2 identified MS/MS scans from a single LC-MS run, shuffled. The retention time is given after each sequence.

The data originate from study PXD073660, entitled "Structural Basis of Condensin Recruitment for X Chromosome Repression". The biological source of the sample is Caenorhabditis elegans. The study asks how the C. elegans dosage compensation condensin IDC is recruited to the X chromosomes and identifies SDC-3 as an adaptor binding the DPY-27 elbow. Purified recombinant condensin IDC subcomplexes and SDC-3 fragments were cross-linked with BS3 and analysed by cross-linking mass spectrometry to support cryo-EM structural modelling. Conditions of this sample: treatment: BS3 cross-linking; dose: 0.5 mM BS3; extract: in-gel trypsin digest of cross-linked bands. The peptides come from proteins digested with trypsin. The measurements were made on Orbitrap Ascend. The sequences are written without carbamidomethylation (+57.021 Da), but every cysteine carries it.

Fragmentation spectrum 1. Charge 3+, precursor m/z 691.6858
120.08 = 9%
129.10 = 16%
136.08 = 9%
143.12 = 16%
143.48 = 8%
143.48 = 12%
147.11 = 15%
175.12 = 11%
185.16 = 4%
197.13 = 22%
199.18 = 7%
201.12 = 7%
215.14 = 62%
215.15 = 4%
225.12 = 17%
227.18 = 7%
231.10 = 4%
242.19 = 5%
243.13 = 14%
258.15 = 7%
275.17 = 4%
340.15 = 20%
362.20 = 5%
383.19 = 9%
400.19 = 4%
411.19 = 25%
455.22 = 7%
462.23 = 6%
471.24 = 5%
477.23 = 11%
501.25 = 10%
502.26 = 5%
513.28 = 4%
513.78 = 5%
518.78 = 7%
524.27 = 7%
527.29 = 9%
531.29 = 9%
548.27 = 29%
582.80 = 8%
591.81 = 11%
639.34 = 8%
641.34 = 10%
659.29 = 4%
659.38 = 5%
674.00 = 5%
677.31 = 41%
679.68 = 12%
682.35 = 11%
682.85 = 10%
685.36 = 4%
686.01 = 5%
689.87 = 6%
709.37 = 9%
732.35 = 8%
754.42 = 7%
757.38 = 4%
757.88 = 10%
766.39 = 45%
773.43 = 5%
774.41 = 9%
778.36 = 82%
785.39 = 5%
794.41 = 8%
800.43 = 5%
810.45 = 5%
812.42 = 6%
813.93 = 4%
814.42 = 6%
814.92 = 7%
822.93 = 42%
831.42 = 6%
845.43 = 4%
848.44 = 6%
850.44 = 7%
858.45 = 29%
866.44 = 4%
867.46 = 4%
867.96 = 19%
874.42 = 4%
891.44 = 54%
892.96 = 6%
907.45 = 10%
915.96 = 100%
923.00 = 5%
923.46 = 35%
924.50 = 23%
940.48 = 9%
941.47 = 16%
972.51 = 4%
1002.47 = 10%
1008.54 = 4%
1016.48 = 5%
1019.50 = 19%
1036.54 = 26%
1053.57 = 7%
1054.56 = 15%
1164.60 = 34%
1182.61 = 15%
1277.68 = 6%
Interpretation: ELDALNRELQLTEAS[+27.9949]SQK - good; alternatively ELDALNRELQLTEASS[+27.9949]QK - speculative
Localization is not certain.
Matched peaks (best match):
mz,ion
129.10,y1-H2O+
147.11,y1+
215.14,a2+
225.12,b2-H2O+
231.10,internal TE
243.13,b2+
258.15,y2-NH3+
275.17,y2+
340.15,b3-H2O+
362.20,y3+
400.19,internal NRE
411.19,b4-H2O+
462.23,b8-H2O++
471.24,b8++
477.23,y4+
501.25,y9-H2O++
513.28,internal LNRE
518.78,b9-H2O++
524.27,b5-H2O+
527.29,internal RELQ
548.27,y5+
582.80,b10-H2O++
591.81,b10++
639.34,b11-H2O++
659.29,y6-H2O+
677.31,y6+
686.01,parent-NH3+++
689.87,b12-H2O++
709.37,y12++
757.38,y13-H2O++
757.88,y13-NH3++
766.39,y13++
778.36,y7+
794.41,b7-H2O+
812.42,b7+
813.93,y14-H2O++
814.42,y14-NH3++
814.92,y14-NH3++ 13C
822.93,y14++
858.45,y15++
874.42,y8-NH3+
891.44,y8+
907.45,y16-NH3++
915.96,y16++
923.46,b8-H2O+
941.47,b8+
972.51,y17++
1002.47,y9-NH3+
1019.50,y9+
1036.54,b9-H2O+
1054.56,b9+
1164.60,b10-H2O+
1182.61,b10+
1277.68,b11-H2O+
RT (min): 51.4

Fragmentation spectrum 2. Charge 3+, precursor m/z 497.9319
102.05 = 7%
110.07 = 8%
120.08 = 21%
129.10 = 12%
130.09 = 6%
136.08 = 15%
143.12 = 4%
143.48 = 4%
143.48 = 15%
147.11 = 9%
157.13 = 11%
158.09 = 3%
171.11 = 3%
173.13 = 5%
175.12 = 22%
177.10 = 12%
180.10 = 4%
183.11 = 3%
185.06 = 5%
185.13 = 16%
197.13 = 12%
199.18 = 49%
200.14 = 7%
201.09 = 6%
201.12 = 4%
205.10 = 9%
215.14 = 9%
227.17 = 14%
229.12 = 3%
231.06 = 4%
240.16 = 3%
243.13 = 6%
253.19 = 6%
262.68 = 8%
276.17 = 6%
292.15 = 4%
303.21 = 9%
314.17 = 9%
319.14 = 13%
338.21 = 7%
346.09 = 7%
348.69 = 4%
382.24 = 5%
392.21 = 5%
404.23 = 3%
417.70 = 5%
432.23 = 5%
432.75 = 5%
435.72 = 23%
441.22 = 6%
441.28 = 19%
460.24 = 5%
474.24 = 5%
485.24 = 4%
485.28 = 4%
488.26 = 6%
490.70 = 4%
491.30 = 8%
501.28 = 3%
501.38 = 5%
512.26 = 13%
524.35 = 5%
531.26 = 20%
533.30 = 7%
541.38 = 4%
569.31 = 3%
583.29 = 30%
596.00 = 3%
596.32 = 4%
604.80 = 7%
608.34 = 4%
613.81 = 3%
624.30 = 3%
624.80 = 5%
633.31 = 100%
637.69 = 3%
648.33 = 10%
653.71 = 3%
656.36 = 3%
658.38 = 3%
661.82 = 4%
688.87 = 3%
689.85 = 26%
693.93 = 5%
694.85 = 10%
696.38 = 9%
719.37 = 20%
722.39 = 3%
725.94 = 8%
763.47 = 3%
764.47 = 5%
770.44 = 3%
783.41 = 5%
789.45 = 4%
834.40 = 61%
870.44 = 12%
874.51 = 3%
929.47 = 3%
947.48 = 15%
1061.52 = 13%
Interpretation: LLGFNIDADTEKR - firm
Matched peaks:
mz,ion
102.05,immonium E
120.08,immonium F
143.12,internal LG-CO
158.09,y1-NH3+
171.11,internal LG
175.12,y1+
177.10,internal GF-CO
199.18,a2+
201.12,internal ID-CO
205.10,internal GF
227.17,b2+
229.12,internal ID
303.21,y2+
319.14,internal GFN
417.70,y7++
432.23,internal LGFN
460.24,y12+++
474.24,y8++
531.26,y9++
533.30,y4+
604.80,y10++
624.30,y11-H2O++
624.80,y11-NH3++
633.31,y11++
648.33,y5+
689.85,y12++
719.37,y6+
834.40,y7+
929.47,y8-H2O+
947.48,y8+
1061.52,y9+
RT (min): 48.1